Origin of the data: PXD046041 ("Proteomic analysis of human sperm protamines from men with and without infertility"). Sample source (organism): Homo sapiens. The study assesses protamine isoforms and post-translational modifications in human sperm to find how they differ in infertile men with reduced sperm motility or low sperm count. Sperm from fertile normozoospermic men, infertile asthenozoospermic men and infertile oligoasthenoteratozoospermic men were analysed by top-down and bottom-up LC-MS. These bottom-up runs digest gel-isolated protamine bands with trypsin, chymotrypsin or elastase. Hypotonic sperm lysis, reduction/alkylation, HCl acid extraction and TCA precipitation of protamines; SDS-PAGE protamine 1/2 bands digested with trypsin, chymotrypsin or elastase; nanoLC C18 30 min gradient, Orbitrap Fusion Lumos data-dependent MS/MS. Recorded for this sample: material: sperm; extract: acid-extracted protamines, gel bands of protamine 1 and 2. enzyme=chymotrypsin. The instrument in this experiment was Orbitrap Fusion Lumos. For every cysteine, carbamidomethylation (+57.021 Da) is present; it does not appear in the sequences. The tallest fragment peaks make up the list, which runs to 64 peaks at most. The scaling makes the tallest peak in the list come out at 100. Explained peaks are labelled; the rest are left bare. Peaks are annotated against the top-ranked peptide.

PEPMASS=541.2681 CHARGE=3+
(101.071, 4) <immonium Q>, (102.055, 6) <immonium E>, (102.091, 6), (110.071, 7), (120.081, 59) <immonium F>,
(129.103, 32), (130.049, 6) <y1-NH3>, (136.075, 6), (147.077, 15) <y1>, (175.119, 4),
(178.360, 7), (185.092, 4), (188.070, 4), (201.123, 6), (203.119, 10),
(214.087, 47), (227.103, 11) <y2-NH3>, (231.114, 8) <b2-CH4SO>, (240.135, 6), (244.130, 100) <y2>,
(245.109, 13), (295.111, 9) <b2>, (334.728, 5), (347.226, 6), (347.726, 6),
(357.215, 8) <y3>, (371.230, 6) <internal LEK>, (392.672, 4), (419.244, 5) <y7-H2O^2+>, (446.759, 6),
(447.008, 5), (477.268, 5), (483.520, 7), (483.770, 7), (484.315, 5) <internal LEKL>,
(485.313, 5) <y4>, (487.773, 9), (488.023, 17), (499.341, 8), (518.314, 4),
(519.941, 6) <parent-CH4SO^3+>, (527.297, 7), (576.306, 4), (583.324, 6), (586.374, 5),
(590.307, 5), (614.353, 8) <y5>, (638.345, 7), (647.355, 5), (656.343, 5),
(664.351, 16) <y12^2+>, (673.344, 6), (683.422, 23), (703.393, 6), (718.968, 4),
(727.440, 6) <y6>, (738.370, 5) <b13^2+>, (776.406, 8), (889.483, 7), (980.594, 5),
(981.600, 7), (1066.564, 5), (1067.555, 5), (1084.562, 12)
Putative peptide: FM(ox)GDKDGQLEKLPQ
Est. probability: 99%
Theoretical neutral mass: 1620.7818 Da | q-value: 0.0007 | Species: Homo sapiens | Precursor neutral mass: 1620.782 Da